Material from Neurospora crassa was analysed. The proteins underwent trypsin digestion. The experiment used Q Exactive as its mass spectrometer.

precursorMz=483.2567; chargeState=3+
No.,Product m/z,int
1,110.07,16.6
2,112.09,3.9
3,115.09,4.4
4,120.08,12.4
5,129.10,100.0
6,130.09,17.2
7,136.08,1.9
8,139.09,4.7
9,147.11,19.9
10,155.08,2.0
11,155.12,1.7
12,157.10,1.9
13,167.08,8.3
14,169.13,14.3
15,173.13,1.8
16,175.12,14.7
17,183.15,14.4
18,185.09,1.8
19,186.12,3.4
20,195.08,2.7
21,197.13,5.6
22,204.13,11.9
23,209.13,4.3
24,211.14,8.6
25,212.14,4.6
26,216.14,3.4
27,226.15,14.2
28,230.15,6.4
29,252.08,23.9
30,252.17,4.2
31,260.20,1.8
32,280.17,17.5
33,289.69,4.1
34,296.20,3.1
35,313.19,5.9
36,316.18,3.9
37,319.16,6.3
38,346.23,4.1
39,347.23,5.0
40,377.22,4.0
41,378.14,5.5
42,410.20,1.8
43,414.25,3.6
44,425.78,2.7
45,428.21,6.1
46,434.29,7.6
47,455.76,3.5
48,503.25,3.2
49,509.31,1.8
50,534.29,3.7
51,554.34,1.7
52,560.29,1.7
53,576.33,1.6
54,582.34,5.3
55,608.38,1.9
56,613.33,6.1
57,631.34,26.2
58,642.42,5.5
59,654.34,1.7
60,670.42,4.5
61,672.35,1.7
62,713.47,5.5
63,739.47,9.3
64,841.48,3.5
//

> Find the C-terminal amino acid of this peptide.
It is lysine (K).

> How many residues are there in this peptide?
Its length is 13 residues.

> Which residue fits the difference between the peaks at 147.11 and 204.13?
The observed gap, 57.02, agrees with the residue mass of glycine (G), 57.02.

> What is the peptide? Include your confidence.
TKPLS(ph)PLPSKDGK (99%)

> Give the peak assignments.
* 129.10 = y1-H2O
* 631.34 = y6
* 147.11 = y1
* 130.09 = y1-NH3
* 204.13 = y2
* 230.15 = b2
* 319.16 = y3
* 613.33 = y6-H2O
* 428.21 = int. PSKD
* 313.19 = int. PSK
* 378.14 = int. PLS(ph)
* 212.14 = b2-H2O
* 316.18 = y6²⁺
* 534.29 = y5
* 455.76 = y9-H3PO4²⁺
* 841.48 = y8
* 186.12 = y2-H2O
* 509.31 = b5-H3PO4

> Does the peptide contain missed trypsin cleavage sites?
Total missed: 1 (after K10).